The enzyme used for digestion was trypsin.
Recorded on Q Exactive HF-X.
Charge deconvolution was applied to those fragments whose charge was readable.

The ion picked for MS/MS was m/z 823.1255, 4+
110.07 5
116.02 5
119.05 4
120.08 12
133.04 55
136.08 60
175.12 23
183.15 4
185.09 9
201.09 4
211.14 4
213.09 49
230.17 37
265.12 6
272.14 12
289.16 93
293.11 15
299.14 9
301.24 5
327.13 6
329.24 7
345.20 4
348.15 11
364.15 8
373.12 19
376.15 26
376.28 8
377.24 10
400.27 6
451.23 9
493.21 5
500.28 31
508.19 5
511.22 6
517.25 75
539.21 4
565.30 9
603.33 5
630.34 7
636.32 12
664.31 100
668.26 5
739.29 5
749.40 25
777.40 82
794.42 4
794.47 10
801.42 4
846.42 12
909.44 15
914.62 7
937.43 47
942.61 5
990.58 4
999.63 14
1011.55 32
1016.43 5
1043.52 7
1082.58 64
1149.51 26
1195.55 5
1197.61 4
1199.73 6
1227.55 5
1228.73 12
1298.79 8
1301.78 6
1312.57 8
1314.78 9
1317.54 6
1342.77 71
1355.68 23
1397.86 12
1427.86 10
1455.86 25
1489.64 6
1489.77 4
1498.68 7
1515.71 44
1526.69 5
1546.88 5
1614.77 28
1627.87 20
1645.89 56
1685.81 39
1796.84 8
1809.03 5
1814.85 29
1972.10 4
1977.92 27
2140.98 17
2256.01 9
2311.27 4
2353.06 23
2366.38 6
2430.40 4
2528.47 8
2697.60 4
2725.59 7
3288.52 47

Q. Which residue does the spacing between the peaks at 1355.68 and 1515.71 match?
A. The distance between the peaks is 160.03, which fits the residue mass of cysteine (C) with carbamidomethylation, 160.03.

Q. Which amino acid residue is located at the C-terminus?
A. R (arginine).

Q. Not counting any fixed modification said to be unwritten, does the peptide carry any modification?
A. Yes; a TMT 6/10/11-plex tag on the N-terminus, carbamidomethylation on C6, carbamidomethylation on C14 and a TMT 6/10/11-plex tag on K19.

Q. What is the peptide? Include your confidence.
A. (+229.16)-DGDFIC(+57.02)PDYYEAVC(+57.02)GTDGK(+229.16)TYDNR, 0.99

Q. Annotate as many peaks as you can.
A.
175.12: y1+
289.16: y2+
1082.58: y7+
1197.61: y8+
1355.68: y10+
1515.71: y11+
1614.77: y12+
1685.81: y13+
1814.85: y14+
1977.92: y15+
2140.98: y16+
2256.01: y17+
2353.06: y18+
345.20: b1+
517.25: b3+
664.31: b4+
777.40: b5+
937.43: b6+
1149.51: b8+
1312.57: b9+
272.14: y2-NH3+
1498.68: y11-NH3+
1796.84: y14-H2O+
636.32: a4+
749.40: a5+
909.44: a6+
185.09: internal PD-CO
201.09: internal EA
213.09: internal PD
265.12: internal TY
293.11: internal YE
299.14: internal YY-CO
327.13: internal YY
364.15: internal YEA
373.12: internal C(+57.02)PD
376.15: internal PDY
539.21: internal PDYY
668.26: internal PDYYE
739.29: internal PDYYEA
120.08: F immonium
133.04: C(cam) immonium
136.08: Y immonium
230.17: cleaved tag